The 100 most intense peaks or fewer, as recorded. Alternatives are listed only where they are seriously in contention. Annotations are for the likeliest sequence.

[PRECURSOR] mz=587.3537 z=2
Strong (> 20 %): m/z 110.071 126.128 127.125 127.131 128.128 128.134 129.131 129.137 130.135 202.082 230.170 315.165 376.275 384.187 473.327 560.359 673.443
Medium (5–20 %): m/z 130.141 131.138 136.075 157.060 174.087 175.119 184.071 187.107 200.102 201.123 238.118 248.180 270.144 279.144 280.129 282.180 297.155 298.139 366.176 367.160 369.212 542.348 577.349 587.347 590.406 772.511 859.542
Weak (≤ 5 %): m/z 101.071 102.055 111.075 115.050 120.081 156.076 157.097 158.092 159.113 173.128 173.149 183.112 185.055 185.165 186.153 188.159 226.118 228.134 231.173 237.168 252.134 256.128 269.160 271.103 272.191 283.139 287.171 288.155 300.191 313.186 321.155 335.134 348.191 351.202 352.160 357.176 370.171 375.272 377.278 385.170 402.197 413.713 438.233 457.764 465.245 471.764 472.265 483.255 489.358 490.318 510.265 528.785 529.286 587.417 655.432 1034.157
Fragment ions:
376.28 y1 +K(+229.16)
473.33 y2 +P
560.36 y3 +S
673.44 y4 +L
772.51 y5 +V
859.54 y6 +S
202.08 b2 +NS
315.17 b3 +L
402.20 b4 +S
542.35 y3-H2O
655.43 y4-H2O
184.07 b2-H2O
185.06 b2-NH3
297.16 b3-H2O
298.14 b3-NH3
384.19 b4-H2O
385.17 b4-NH3
483.26 b5-H2O
174.09 a2
287.17 a3
159.11 int. SV-CO
173.13 int. SL-CO
183.11 int. SL-H2O
187.11 int. SV
201.12 int. SL
270.14 int. SLS-H2O
282.18 int. LSV-H2O
288.16 int. SLS
300.19 int. LSV
230.17 whole tag
126.13 tag reporter
127.13 tag reporter
127.13 tag reporter
128.13 tag reporter
128.13 tag reporter
129.13 tag reporter
129.14 tag reporter
130.14 tag reporter
130.14 tag reporter
131.14 tag reporter
231.17 whole tag isotope
377.28 y1 isotope
Leading candidate: NSLSVLSPK(+229.16) (0.99)
Modified residues: a TMT 6/10/11-plex tag on K9
Error: -3.3 ppm
Intensity explained: 76%
Taxon: Mus musculus
Order taken from the database: N1-S2

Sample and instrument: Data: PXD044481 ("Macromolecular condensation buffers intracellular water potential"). The sample originates from Mus musculus. Sample details: material: primary lung fibroblasts; tmt channels: control, hypoosmotic, hyperosmotic, low temperature, high temperature (duplicates) mixed in one run. The proteins were cleaved with trypsin. The spectra come from Q Exactive, and fragmentation was by HCD.